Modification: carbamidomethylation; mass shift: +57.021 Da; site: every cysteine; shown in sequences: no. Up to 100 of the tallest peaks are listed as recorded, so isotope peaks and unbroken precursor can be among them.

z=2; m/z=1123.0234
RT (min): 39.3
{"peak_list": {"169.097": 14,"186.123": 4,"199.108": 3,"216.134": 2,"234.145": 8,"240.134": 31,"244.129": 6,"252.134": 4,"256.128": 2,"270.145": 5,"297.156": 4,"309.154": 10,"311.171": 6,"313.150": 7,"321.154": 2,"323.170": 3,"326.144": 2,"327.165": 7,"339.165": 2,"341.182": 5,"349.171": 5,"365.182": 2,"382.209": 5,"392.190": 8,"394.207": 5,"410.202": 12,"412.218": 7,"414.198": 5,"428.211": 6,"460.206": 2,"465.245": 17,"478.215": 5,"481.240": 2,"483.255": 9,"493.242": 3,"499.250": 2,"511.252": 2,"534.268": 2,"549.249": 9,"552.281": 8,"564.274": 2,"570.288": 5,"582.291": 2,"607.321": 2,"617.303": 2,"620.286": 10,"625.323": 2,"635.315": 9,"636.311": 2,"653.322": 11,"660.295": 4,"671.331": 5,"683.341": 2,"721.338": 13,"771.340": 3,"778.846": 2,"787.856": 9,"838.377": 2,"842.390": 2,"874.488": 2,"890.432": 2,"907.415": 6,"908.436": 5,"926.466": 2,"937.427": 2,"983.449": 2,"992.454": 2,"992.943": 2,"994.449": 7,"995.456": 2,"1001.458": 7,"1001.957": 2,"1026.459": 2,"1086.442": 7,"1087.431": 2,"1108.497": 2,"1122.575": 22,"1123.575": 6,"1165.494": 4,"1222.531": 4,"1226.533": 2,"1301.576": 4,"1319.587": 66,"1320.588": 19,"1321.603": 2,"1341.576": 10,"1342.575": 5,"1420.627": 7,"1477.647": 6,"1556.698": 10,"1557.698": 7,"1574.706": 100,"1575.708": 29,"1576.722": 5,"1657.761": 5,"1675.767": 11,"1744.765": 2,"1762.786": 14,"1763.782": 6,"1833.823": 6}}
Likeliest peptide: AATPAASTPGTPGGNSWTAAEDSK
Certainty: very high, 99%
Mods: none
Theoretical neutral mass: 2244.0295 Da
Precursor mass error: +1.2 ppm
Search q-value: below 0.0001
Protein's organism: Phaeocystis antarctica
Measured neutral mass: 2244.032 Da
Residues the ladder does not order: A1-T3, S23-K24
Fragment ions: 1574.71 y16, 1319.59 y13, 240.13 int(PAA), 1575.71 y16 13C, 1320.59 y13 13C, 465.25 b6-H2O, 169.10 int(PA), 1762.79 y18, 721.34 y7, 410.20 int(PGTPG), 653.32 b8-H2O, 1675.77 y17, 1556.70 y16-H2O, 620.29 y6, 483.26 b6, 549.25 y5, 787.86 y16^2, 552.28 b7-H2O, 234.15 y2, 1557.70 y16-H2O 13C, 327.17 int(PAAS), 1420.63 y14, 994.45 y9, 1001.46 y21^2, 412.22 b5, 313.15 int(GTPG), 1477.65 y15, 428.21 int(PAAST), 244.13 b3, 907.42 y8, 1833.82 y19, 1763.78 y18 13C, 671.33 b8, 349.17 y3, 394.21 b5-H2O, 270.15 int(ATP), 478.22 y4, 341.18 b4, 570.29 b7, 908.44 b11-H2O, 1657.76 y17-H2O, 1576.72 y16 13C2, 1222.53 y12, 1301.58 y13-H2O, 252.13 int(ATP-H2O), 660.30 y13^2, 199.11 int(TP), 323.17 b4-H2O, 992.45 y21-H2O^2, 216.13 a3, 326.14 int(PGGN), 926.47 b11, 1001.96 y21^2 13C, 256.13 int(TPG), 1108.50 y10, 838.38 y17^2, 1321.60 y13 13C2, 1744.77 y18-H2O, 992.94 y21-NH3^2, 460.21 y4-H2O, 995.46 y9 13C, 778.85 y16-H2O^2

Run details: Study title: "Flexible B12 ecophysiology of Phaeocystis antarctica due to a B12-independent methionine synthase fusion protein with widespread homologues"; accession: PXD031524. Material from Phaeocystis antarctica was analysed. Peptides were produced with trypsin as the protease. Spectrometer: Q Exactive.